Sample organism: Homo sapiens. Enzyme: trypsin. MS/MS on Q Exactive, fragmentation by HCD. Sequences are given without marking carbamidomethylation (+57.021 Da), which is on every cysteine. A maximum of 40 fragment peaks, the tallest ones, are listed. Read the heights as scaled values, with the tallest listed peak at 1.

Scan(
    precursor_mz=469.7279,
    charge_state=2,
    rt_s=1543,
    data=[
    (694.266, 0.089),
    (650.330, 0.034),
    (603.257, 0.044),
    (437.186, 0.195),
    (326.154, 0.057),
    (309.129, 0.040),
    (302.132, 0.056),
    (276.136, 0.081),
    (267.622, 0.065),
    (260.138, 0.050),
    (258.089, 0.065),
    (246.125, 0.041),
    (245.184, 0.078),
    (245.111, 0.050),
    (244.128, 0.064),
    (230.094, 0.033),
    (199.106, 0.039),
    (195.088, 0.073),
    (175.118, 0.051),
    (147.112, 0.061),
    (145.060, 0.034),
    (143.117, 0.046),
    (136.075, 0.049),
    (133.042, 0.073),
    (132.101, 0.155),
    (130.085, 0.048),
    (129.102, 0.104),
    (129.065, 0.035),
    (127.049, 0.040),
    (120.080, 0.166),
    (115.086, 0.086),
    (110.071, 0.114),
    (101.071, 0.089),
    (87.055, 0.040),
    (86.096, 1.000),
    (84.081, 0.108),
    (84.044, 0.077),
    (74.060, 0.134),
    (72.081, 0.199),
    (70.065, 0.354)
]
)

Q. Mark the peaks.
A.
70.065: immonium P
84.044: immonium Q-NH3
86.096: immonium L/I
87.055: immonium N
101.071: immonium Q
110.071: immonium H
132.101: y1
133.042: immonium C(cam)
195.088: b2
230.094: internal-PC-CO
245.184: y2
258.089: internal-PC
267.622: b5^2+
309.129: b3
437.186: b4
694.266: b6

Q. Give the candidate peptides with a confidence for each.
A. GHNQPCLL (confidence 98%)

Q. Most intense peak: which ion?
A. m/z 86.096 is labelled immonium L/I, which refers to the immonium ion of leucine or isoleucine.

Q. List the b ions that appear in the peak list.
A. b2, b3, b4, b5 and b6.

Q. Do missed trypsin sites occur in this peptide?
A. None were missed.

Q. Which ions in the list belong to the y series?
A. y1 and y2.